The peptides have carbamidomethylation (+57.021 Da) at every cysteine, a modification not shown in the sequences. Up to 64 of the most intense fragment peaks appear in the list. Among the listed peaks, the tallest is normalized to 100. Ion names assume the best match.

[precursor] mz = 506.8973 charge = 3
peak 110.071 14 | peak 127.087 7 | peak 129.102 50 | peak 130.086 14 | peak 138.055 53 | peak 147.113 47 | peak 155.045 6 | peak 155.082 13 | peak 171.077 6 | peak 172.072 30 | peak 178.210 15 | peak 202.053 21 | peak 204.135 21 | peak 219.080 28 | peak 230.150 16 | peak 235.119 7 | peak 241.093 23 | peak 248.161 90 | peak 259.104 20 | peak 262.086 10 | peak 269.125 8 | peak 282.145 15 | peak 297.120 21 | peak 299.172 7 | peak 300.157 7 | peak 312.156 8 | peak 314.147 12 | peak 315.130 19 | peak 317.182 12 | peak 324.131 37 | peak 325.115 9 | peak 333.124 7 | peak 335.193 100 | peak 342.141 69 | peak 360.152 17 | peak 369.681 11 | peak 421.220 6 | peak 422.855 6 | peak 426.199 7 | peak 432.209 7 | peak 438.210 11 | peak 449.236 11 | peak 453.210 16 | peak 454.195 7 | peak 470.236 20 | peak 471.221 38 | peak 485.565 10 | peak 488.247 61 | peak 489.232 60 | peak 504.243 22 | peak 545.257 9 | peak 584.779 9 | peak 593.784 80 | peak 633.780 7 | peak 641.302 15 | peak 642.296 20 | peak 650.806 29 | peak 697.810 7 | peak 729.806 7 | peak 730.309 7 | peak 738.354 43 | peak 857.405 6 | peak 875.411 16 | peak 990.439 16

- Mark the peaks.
  y1 at 147.113, y2 at 204.135, y6 at 504.243, y7 at 641.302, y8 at 738.354, y8^2 at 369.681, y9 at 875.411, y9^2 at 438.210, y10 at 990.439, y11^2 at 545.257, y12^2 at 593.784, y13^2 at 650.806, b2 at 219.080, b3 at 333.124, y1-H2O at 129.102, y1-NH3 at 130.086, y9-H2O at 857.405, y12-H2O^2 at 584.779, y13-NH3^2 at 642.296, b2-CH4SO at 155.082, b3-CH4SO at 269.125, precursor-CH4SO^3 at 485.565, internal GGG at 172.072, internal PVD at 312.156, internal NPVD at 426.199, imm(H) at 110.071

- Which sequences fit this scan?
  {"AM[Oxidation]NPVDHPHGGGEGK": 0.99}

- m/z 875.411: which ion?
  The m/z 875.411 peak is y9, meaning the last 9 residues (HPHGGGEGK), charge 1+.

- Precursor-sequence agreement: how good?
  The deviation from the calculated m/z of 506.8967 is +1.3 ppm.

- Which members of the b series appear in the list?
  b2 and b3.